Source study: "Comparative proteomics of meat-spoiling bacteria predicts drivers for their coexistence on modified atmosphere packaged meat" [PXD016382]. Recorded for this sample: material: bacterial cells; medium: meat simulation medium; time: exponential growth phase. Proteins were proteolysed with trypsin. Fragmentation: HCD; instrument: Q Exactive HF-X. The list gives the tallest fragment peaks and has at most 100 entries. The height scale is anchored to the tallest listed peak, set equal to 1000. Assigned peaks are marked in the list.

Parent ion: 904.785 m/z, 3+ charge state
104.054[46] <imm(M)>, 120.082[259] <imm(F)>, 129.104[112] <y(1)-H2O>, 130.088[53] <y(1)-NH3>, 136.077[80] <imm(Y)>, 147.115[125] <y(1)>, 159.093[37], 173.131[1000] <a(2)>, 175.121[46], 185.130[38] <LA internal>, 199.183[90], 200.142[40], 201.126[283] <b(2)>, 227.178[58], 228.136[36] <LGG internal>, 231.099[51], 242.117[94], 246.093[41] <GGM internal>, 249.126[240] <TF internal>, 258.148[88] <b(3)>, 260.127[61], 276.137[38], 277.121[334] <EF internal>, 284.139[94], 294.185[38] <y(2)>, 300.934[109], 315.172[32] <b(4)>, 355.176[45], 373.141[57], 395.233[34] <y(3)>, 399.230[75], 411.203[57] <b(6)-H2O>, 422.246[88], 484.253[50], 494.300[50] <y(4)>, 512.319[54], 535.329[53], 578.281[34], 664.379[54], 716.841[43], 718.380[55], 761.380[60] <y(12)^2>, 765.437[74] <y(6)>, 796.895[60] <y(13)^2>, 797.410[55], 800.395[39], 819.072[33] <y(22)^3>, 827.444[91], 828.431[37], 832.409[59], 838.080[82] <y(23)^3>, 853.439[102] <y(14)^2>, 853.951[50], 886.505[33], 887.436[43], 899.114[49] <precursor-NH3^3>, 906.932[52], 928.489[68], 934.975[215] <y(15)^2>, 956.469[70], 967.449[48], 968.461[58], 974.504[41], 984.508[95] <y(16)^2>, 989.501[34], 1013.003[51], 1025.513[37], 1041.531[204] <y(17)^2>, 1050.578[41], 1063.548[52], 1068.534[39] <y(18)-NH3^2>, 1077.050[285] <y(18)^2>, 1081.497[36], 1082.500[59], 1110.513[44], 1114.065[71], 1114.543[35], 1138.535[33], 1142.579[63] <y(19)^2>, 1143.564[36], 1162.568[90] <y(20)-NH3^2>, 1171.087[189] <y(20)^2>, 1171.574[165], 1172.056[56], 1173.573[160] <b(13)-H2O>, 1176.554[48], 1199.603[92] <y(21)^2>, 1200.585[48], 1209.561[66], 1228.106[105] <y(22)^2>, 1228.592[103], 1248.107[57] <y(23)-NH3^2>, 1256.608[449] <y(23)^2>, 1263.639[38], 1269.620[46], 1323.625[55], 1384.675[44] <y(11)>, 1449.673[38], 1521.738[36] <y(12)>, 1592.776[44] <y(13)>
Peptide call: SLGGGGMANVYLAHDEFLDRDVTFK
P(correct): 99%
Share of listed intensity explained: 63%; Neutral mass: 2711.333 Da; Stretches of unproven order: S1-L2, D15-D19, R20-D21